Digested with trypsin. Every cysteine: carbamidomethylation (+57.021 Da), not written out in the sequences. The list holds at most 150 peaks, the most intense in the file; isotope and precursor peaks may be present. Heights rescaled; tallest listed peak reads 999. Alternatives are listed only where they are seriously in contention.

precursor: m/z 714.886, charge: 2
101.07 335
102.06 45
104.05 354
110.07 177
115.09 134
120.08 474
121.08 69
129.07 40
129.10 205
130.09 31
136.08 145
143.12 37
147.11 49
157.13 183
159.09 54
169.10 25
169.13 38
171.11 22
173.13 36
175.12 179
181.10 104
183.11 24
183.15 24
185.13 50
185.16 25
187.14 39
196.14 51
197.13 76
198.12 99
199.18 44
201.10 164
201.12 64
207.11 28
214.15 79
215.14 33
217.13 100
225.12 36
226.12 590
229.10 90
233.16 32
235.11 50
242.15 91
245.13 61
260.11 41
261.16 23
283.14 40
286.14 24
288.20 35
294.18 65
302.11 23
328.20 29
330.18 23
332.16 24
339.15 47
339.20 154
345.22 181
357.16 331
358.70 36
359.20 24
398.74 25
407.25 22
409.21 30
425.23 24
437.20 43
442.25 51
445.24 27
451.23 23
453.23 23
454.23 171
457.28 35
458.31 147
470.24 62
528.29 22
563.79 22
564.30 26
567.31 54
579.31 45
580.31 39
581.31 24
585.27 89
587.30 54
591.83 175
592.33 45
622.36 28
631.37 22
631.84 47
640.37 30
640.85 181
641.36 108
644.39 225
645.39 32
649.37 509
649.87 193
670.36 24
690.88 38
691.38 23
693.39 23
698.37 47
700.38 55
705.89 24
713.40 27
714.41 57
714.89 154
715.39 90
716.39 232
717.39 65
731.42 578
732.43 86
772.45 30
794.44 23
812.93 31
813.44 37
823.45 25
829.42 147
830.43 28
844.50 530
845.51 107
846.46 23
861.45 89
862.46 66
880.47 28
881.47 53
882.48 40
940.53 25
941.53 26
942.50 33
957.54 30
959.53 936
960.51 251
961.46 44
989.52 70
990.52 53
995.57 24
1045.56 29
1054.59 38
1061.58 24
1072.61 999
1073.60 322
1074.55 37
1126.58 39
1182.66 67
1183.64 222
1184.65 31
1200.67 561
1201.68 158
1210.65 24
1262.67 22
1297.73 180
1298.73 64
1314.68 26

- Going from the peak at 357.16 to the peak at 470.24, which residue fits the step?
  The residue matching the gap of 113.08 is leucine or isoleucine (L/I), residue mass 113.08.

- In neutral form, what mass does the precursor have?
  1427.757 Da, which is the difference m/z − 1.00728 multiplied by 2.

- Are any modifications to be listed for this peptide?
  The answer is no.

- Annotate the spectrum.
  y9 = 1072.61, y8 = 959.53, internal PQ = 226.12, y6 = 731.42, y10 = 1200.67, y7 = 844.50, y11^2 = 649.37, immonium M = 104.05, immonium Q = 101.07, b3 = 357.16, y5 = 644.39, y10-NH3 = 1183.64, y11^2 13C = 649.87, y3 = 345.22, y11-NH3^2 = 640.85, y11 = 1297.73, y1 = 175.12, y10-H2O^2 = 591.83, internal PQLD = 454.23, a2 = 201.10, y10 13C = 1201.68, internal PQL = 339.20, p^2 = 714.89, y4 = 458.31, y11-NH3^2 13C = 641.36, y7 13C = 845.51, internal PQ-CO = 198.12, internal QL = 242.15, b2 = 229.10, p^2 13C = 715.39, b5 = 585.27, y6 13C = 732.43, internal QL-CO = 214.15, y10-H2O = 1182.66, y11 13C = 1298.73, internal LS = 201.12, b4 = 470.24, internal PQLDL = 567.31, immonium W = 159.09, a4 = 442.25, y10-H2O^2 13C = 592.33, internal LG-CO = 143.12, internal LS-CO = 173.13, y2 = 288.20, y8-NH3 = 942.50, y5 13C = 645.39, y10-NH3 13C = 1184.65, y3-NH3 = 328.20, internal LS-H2O = 183.11, internal LG = 171.11

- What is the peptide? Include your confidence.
  1) MPQLDLSWLGLR	99%

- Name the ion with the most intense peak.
  m/z 1072.61 = y9; the last 9 residues (LDLSWLGLR), charge 1+.

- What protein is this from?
  Cytochrome P450 CYP4F15 (Cyp4f15, Q99N18), residues 6 to 17.

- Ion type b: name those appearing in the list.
  b2, b3, b4 and b5.